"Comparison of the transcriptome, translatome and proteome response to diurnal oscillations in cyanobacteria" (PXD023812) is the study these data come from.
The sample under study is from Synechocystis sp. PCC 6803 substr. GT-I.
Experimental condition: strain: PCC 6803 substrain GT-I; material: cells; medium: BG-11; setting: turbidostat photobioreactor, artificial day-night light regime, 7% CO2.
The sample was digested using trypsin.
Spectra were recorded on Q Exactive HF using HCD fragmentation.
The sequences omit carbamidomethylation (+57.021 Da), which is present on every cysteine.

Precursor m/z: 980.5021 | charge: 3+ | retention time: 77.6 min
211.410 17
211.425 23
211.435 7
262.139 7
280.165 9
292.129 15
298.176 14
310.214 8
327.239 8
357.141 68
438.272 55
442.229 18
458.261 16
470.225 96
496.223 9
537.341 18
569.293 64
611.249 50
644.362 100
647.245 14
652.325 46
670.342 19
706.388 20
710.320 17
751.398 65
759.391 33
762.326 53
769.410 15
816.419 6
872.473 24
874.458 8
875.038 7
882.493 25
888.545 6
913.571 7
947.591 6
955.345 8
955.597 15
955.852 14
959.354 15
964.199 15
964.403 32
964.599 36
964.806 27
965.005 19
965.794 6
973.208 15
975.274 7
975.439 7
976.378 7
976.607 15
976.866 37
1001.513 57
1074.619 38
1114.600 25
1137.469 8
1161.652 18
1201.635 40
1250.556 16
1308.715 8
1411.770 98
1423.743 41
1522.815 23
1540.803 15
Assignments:
280.165	internal PLS-H2O
298.176	internal PLS
357.141	b4
442.229	a5
470.225	b5
569.293	b6
644.362	y6
652.325	b7-H2O
670.342	b7
706.388	y13 2+
751.398	b8-H2O
759.391	y7
769.410	b8
872.473	y8
882.493	b9
1001.513	y9
1114.600	y10
1201.635	y11
1411.770	y13
1540.803	y14
First choice: [Delta:H(2)C(2)]-SADGLVTVLMSGNQEPLSIEIDPSALEK
Assignment confidence: very likely
Calculated monoisotopic mass: 2938.4845 Da
Cleavages seen: 14 of 27
Species: Synechocystis sp.
Precursor neutral mass: 2938.484 Da